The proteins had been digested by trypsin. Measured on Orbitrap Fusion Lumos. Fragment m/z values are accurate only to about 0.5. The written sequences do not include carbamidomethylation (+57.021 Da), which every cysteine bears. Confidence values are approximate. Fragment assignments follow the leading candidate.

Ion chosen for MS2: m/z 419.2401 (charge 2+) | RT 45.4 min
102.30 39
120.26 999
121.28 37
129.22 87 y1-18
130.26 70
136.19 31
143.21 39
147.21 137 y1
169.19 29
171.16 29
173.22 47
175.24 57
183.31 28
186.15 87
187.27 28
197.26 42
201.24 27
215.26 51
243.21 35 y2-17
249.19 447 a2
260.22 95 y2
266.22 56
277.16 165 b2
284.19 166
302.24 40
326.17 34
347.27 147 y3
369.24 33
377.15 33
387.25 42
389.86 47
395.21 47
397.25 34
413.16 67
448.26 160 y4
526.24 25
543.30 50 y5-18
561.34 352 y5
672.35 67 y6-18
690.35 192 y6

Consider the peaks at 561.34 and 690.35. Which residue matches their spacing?
The gap comes to 129.01. The residue that fits is glutamate (E), residue mass 129.04.

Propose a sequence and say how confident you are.
FELTSIK
Confidence in the match: very strong

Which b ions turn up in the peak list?
b2.

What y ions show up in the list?
y1, y2, y3, y4, y5 and y6.